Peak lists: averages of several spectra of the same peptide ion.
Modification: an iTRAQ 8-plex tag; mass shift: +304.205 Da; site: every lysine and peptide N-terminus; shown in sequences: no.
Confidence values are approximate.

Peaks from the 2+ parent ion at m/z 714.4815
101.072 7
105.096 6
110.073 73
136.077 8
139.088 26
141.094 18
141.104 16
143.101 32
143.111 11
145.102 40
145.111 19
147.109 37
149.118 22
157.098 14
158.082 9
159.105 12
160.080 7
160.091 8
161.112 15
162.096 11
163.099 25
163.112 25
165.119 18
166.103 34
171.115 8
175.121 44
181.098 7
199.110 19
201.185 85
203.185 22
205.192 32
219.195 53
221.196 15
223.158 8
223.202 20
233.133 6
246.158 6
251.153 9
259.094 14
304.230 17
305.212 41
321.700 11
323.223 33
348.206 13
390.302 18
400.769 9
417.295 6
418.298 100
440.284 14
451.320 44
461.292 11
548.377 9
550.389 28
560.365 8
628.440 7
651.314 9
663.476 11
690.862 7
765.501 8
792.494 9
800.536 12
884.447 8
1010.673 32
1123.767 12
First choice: LPIHIVK (prob. 99%)
Chemical formula: C54[13C]14H118N16[15N]2O14
Theoretical neutral mass: 1426.9485 Da
Share of listed intensity explained: 32%
Bond coverage: 5 of 6
Protein's organism: Escherichia coli
Stretches of unproven order: P2-I3
Fragment ions:
418.298  b1
110.073  imm H
451.320  y1
305.212  intact tag
1010.673  y6
550.389  y2
390.302  a1
348.206  int(PIH)
800.536  y4
663.476  y3
461.292  int(PIHI)
400.769  y4^2
560.365  int(PIHIV)
765.501  b4
628.440  b3

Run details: This one is from Escherichia coli. Acquired with HCD fragmentation.